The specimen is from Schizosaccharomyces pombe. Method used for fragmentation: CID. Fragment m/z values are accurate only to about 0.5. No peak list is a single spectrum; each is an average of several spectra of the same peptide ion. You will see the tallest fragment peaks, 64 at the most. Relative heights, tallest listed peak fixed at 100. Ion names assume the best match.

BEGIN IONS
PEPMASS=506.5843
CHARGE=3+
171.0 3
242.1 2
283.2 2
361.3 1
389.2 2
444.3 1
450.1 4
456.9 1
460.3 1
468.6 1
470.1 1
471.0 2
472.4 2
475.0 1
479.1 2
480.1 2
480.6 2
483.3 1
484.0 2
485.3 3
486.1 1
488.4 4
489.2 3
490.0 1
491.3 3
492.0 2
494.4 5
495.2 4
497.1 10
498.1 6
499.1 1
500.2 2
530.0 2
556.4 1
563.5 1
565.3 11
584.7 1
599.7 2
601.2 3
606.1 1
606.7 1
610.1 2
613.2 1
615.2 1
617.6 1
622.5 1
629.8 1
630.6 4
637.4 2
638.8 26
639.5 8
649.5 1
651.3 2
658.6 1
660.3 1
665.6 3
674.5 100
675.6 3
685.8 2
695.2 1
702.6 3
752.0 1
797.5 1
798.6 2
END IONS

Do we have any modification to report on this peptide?
No, none.

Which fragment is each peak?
{"171.0": "b2+", "242.1": "b3+", "530.0": "y9++", "565.3": "y10++", "638.8": "y11++", "674.5": "y12++"}

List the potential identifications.
GLAFANFHSPEEAK
Reliability: almost certain, 99%

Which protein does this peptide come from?
RNA-binding post-transcriptional regulator cip2 (cip2, Q09868), residues 274 to 287.

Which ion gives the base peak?
The peak at m/z 674.5 is assigned to y12++, which represents the last 12 residues (AFANFHSPEEAK), charge 2+.